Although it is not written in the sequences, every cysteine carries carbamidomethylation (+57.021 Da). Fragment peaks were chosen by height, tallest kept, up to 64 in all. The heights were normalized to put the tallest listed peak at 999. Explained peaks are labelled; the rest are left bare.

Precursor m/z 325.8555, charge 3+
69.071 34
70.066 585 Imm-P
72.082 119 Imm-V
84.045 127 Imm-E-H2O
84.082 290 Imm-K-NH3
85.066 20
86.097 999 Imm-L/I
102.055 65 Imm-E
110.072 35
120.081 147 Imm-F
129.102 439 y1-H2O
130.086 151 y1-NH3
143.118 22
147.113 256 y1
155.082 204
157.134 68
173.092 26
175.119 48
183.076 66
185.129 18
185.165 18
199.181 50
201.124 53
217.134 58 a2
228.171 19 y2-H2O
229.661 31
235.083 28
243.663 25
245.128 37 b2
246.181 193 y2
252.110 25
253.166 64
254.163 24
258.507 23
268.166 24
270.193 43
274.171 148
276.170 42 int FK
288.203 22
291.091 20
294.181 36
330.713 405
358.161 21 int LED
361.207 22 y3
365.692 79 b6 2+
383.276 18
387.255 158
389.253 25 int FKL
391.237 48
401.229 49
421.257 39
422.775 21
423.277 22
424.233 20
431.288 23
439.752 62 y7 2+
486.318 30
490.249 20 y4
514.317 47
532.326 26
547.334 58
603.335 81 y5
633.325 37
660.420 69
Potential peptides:
#1 PFKLEDVK (prob. 55%)
#2 PFKLDEVK (prob. 45%)
More than one sequence is compatible with the scan.

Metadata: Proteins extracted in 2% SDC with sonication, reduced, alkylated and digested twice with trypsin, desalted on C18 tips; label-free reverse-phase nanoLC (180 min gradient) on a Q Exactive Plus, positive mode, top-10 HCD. Recorded for this sample: organism: Synechococcus; treatment: cyanophage infection. Enzyme: trypsin. Fragmented using HCD.